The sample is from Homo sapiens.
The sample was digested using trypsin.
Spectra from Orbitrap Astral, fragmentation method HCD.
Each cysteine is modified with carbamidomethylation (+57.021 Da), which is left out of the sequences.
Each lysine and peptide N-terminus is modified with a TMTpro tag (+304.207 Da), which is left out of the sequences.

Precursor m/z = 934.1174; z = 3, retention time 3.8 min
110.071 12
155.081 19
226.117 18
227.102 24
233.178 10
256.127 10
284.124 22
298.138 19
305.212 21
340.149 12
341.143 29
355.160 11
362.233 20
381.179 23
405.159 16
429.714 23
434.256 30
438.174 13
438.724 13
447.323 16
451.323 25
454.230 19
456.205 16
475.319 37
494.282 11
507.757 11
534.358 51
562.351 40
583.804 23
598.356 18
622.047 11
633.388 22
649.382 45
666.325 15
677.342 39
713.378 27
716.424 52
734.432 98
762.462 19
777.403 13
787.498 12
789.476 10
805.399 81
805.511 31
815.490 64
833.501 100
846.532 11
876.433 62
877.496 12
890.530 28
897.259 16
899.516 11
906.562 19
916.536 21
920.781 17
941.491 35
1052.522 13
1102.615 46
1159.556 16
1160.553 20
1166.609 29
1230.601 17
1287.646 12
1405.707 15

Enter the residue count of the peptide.
20 residues long.

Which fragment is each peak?
ion	m/z
y1	451.323
y2	598.356
y3	713.378
y5	941.491
y7	1166.609
y7++	583.804
b1	434.256
b3	677.342
b4	805.399
b5	876.433
b8	1159.556
b9	1230.601
y2-CH4SO	534.358
y3-CH4SO	649.382
y4-CH4SO	762.462
y5-CH4SO	877.496
y6-NH3	1052.522
y10-CH4SO	1405.707
a4	777.403
int AGP	226.117
int GPE	284.124
int PEA	298.138
int DPQ	341.143
int AGPE	355.160
int TTSD	405.159
int PQDL	454.230
whole tag	305.212
b8 iso1	1160.553

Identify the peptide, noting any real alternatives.
EENQAGPEATTSDPQDLDM(ox)K [99%]

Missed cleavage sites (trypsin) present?
The peptide contains none.

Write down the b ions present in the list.
b1, b3, b4, b5, b8 and b9.

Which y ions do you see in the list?
y1, y2, y3, y5 and y7.

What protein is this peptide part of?
Paralemmin-1 (PALM, O75781), residues 358 to 377.